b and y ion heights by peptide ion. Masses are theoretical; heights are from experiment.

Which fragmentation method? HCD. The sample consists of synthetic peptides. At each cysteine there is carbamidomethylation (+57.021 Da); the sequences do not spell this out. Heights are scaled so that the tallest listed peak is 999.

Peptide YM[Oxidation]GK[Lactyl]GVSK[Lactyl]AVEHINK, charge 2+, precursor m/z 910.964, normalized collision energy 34
147.113=999 y1
261.156=666 y2
311.106=614 b2
374.240=519 y3
511.299=733 y4
640.341=652 y5
724.333=455 b6
1097.595=802 y9
1253.685=573 y11

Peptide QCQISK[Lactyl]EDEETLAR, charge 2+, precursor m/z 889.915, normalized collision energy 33
175.119=606 y1
246.156=235 y2
718.373=238 y6
833.400=334 y7
962.443=444 y8
1162.559=446 y9
1249.591=999 y10
1362.675=338 y11

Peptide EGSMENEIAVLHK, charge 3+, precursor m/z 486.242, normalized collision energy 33
147.113=395 y1
187.071=90 b2
248.666=30 y4(2+)
274.103=57 b3
284.172=492 y2
397.256=462 y3
462.269=34 y8(2+)
496.324=255 y4
526.790=30 y9(2+)
567.361=999 y5
592.311=46 y10(2+)
680.445=310 y6
809.488=146 y7
923.531=107 y8
1052.573=59 y9

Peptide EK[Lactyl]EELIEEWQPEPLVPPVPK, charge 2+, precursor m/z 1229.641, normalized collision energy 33
244.166=110 y2
330.166=92 b2
459.209=70 b3
537.340=999 y5
701.335=77 b5
1072.640=71 y10

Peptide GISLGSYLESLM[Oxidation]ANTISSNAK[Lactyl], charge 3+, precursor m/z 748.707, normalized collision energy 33
171.113=90 b2
258.145=999 b3
371.229=94 b4
428.250=172 b5
515.282=49 b6
865.419=322 y15(2+)
937.446=16 y17(2+)
993.988=907 y18(2+)

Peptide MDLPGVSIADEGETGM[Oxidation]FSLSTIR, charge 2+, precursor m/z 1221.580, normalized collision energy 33
175.119=999 y1
247.075=863 b2
288.203=194 y2
360.159=190 b3
389.251=184 y3
476.283=433 y4
589.367=270 y5
613.301=133 b6
676.399=329 y6
700.333=129 b7
823.467=474 y7
1027.524=199 y9
1042.004=136 y20(2+)
1128.572=276 y10
1314.636=287 y12
1443.678=283 y13
1558.705=262 y14
1629.742=334 y15
1829.859=171 y17

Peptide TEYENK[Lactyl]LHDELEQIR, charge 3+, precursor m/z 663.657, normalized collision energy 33
175.119=799 y1
231.098=842 b2
288.203=192 y2
416.262=113 y3
520.262=201 y8(2+)
545.304=131 y4
658.388=125 y5
676.862=153 y10(2+)
733.884=316 y11(2+)
787.354=150 b12(2+)
787.431=295 y6
798.405=487 y12(2+)
879.936=999 y13(2+)
902.458=584 y7
1039.517=997 y8
1152.601=408 y9

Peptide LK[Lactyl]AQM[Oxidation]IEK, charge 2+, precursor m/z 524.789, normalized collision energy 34
147.113=254 y1
276.155=143 y2
314.207=270 b2
385.245=79 b3
389.239=85 y3
468.247=161 y7(2+)
513.303=34 b4
536.275=98 y4
660.339=64 b5
664.333=220 y5
735.371=999 y6
935.487=304 y7

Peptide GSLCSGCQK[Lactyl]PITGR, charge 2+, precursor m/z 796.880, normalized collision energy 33
145.061=12 b2
175.119=63 y1
232.140=167 y2
258.145=75 b3
333.188=261 y3
418.175=17 b4
446.272=49 y4
543.325=999 y5
743.441=206 y6
871.500=150 y7
1088.552=165 y9